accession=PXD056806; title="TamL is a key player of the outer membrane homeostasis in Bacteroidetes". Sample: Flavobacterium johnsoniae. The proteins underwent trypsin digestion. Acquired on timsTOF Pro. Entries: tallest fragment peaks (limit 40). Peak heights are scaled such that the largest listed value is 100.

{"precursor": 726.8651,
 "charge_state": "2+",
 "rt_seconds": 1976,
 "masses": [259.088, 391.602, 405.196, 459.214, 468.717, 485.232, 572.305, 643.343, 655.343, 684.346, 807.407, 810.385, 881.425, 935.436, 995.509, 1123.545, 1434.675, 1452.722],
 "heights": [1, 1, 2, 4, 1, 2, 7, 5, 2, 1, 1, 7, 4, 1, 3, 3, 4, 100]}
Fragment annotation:
ion	m/z
precursor	1452.722
b6	572.305
y6	810.385
b7	643.343
b5	459.214
y7	881.425
y9	1123.545
y3	405.196
b9	935.436
Best match: SGGKELAYELEEK
Confidence in the match: 99%
Close rivals: none
Mods: none
Calculated monoisotopic mass: 1451.7144 Da
Bond coverage: 6 of 12
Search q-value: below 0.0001
Observed mass: 1451.716 Da
Order not fixed by the main ion series: S1-K4, Y8-E9, E11-K13